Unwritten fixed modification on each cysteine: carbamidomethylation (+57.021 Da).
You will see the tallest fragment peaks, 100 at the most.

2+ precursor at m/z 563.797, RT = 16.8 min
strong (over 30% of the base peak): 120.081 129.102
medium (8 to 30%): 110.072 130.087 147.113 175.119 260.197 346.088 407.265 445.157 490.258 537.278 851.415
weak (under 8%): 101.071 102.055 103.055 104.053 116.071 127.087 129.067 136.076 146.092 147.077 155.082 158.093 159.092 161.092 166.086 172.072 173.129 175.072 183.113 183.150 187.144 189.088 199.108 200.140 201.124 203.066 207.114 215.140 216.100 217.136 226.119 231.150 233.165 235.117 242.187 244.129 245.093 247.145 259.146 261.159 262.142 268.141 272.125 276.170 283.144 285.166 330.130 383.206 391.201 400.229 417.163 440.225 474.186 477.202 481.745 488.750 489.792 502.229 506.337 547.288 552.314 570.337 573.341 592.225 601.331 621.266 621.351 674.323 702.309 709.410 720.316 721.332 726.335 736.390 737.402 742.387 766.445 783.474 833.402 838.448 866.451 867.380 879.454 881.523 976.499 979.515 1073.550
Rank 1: FKDDDVFLK
Match confidence: 90%
Modifications: none | Formula: C53H79N11O16 | Matched intensity: 61% | Bond coverage: 7 of 8 | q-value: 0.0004 | Source protein: Tryptophan--tRNA ligase, cytoplasmic (WRS1, Q12109) | Cleavage: one end was not made by the enzyme | Order not fixed by the main ion series: none
Labelled peaks:
  147.113 y1+
  260.197 y2+
  407.265 y3+
  506.337 y4+
  736.390 y6+
  851.415 y7+
  979.515 y8+
  490.258 y8++
  276.170 b2+
  391.201 b3+
  720.316 b6+
  867.380 b7+
  129.102 y1-H2O+
  130.087 y1-NH3+
  242.187 y2-H2O+
  833.402 y7-H2O+
  481.745 y8-NH3++
  259.146 b2-NH3+
  702.309 b6-H2O+
  330.130 internal DDV
  346.088 internal DDD
  445.157 internal DDDV
  474.186 internal KDDD
  477.202 internal DDVF
  120.081 F immonium

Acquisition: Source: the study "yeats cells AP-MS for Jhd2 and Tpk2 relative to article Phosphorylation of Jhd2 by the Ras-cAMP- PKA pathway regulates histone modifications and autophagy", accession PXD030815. Sampled organism(s): Saccharomyces cerevisiae. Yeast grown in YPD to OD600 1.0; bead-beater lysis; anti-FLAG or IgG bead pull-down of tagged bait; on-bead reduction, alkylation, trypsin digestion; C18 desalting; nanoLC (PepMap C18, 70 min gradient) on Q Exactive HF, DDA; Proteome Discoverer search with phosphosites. The sample: material: affinity-purified protein complexes from cell lysate; medium: YPD rich medium; time: grown to OD600 1.0; extract: anti-FLAG or IgG bead affinity purification, on-bead trypsin digest. Proteins were digested with trypsin. Run on Q Exactive HF, fragmented with HCD.